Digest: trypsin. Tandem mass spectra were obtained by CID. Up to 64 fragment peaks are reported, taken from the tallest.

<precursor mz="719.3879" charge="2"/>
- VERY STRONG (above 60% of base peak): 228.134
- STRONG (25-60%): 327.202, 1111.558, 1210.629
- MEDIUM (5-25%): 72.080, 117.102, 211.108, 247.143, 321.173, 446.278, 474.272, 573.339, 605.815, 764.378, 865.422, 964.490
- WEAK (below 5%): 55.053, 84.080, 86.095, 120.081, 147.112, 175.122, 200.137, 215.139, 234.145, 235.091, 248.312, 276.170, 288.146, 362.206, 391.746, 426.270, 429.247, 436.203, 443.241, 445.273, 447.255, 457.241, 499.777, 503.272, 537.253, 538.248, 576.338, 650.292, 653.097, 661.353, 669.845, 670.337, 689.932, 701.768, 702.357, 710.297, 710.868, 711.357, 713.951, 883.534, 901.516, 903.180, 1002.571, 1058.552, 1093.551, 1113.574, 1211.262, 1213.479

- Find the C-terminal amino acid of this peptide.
  Lysine, K.

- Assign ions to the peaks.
  y1: 147.11
y2: 234.15
y3: 321.17
y4: 436.20
y5: 537.25
y7: 764.38
y8: 865.42
y9: 964.49
y10: 1111.56
y11: 1210.63
y11^2+: 605.82
y12^2+: 669.85
b2: 228.13
b3: 327.20
b4: 474.27
b5: 573.34
b8: 901.52
b9: 1002.57
y10-18: 1093.55
b2-17: 211.11
b4-17: 457.24
a2: 200.14
a4: 446.28
parent-17^2+: 710.87
int LT: 215.14
int VF: 247.14
imm(V): 72.08
imm(K-17): 84.08
imm(L/I): 86.10
imm(F): 120.08

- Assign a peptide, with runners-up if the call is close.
  - VQVFVTNLTDSSK (confidence 90%)

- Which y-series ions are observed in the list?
  y1, y2, y3, y4, y5, y7, y8, y9, y10, y11 and y12.